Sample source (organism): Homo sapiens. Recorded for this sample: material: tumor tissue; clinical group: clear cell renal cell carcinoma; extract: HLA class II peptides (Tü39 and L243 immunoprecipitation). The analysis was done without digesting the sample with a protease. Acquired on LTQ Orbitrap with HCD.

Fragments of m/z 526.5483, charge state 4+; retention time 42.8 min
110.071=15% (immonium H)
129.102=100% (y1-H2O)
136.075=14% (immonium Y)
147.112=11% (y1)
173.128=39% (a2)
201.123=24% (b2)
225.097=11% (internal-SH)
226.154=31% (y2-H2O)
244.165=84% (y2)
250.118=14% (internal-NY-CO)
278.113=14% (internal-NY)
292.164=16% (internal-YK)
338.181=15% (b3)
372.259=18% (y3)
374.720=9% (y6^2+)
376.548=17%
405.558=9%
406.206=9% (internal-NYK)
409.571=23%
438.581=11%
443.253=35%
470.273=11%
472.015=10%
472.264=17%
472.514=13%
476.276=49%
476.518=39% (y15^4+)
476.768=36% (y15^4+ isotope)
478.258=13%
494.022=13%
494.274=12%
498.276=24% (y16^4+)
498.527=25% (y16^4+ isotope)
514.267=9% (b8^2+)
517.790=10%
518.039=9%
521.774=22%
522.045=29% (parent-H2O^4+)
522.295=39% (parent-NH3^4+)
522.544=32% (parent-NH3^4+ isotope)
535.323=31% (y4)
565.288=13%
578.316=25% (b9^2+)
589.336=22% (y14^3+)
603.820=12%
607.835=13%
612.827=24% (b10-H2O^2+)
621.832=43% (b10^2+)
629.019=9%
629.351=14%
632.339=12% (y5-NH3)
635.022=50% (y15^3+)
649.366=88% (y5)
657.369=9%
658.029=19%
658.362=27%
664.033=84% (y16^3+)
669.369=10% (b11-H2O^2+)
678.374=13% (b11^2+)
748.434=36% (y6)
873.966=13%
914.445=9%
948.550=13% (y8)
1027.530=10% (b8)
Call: LSHLRQYEKSIVNYKPK
Assignment confidence: 99%
Modified residues: none | Error: +0.2 ppm | Matched intensity: 73% | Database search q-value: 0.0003 | Protein match: Alpha-actinin-1 (ACTN1, P12814) | Taxon: Homo sapiens | Observed mass: 2102.164 Da | Order not shown by the fragments: L4-E8